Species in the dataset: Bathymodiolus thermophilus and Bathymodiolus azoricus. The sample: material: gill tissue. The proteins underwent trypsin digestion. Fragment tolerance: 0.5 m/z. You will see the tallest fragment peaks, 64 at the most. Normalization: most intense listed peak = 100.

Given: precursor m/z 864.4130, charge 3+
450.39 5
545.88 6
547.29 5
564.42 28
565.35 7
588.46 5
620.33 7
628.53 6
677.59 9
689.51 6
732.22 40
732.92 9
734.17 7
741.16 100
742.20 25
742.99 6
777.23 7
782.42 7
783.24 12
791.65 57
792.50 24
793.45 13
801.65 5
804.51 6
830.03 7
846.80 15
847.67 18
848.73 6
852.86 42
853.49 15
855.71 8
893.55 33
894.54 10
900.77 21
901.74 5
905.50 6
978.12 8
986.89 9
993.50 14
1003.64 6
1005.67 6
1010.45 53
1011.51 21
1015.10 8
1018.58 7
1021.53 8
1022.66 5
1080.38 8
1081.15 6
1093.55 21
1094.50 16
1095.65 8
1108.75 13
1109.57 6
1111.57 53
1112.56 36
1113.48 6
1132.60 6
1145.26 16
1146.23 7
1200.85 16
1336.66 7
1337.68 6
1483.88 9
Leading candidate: MPDYINYITPQFSQTDINFQR
Probability correct: 99%
Runners-up: nothing close
Formula: C117H171N29O36S; Precursor mass error: +0.4 ppm; Matched intensity: 65%; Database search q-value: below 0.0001
Peak annotations: 450.39 is y3, 564.42 is y4, 565.35 is y4 13C, 620.33 is b5, 628.53 is y10 2+, 677.59 is y5, 741.16 is y12 2+, 782.42 is y13-H2O 2+, 791.65 is y13 2+, 792.50 is y6, 793.45 is y6 13C, 893.55 is y7, 894.54 is y7 13C, 900.77 is b15 2+, 986.89 is y16 2+, 993.50 is b8-NH3, 1003.64 is y8-H2O, 1005.67 is b17-H2O 2+, 1010.45 is b8, 1011.51 is b8 13C, 1021.53 is y8, 1022.66 is y8 13C, 1093.55 is b9-H2O, 1094.50 is b9-H2O 13C, 1108.75 is y9, 1109.57 is y9 13C, 1111.57 is b9, 1112.56 is b9 13C, 1145.26 is b19 2+, 1336.66 is b11, 1337.68 is b11 13C, 1483.88 is b12